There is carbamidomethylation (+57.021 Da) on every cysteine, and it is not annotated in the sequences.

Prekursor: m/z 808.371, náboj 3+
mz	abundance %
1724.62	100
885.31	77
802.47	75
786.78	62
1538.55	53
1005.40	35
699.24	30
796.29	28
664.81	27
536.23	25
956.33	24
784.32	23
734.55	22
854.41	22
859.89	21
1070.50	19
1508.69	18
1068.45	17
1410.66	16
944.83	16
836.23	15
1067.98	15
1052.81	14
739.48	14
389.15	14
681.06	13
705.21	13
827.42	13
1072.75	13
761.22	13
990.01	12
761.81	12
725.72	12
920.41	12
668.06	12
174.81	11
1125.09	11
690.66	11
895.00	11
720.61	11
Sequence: MKPDIIESEYFNAADYFVDR
Assignment confidence: almost certain, 99%
Formula: C110H159N25O35S | Matched intensity: 59% | Backbone bonds with an ion: 11 of 19 | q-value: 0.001 | Taxon: Desulfobacula toluolica | Order not shown by the fragments: M1-I5, I6-E7, S8-E9, Y10-F11, A14-D15
Interpreted peaks: 1724.62 is b15 | 885.31 is y7 | 802.47 is precursor-H2O(3+) | 1538.55 is b13 | 699.24 is y5 | 796.29 is y6-H2O or b14-H2O(2+) | 536.23 is y4 | 956.33 is y8 | 734.55 is b12(2+) | 1070.50 is y9 | 944.83 is b16(2+) | 1067.98 is b18(2+) | 389.15 is y3 | 827.42 is b7 | 761.22 is b13-NH3(2+) or b13-H2O(2+) | 725.72 is b12-NH3(2+) or b12-H2O(2+) | 920.41 is y15(2+) | 1125.09 is b19(2+) | 690.66 is y11(2+)

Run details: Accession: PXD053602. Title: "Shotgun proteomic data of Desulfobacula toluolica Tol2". Species of origin: Desulfobacula toluolica Tol2. Recorded for this sample: strain: Tol2; material: cells. Peptides were produced with trypsin as the protease. Instrument: Bruker Daltonics amaZon series. The fragment scans are low resolution (about ±0.5 m/z).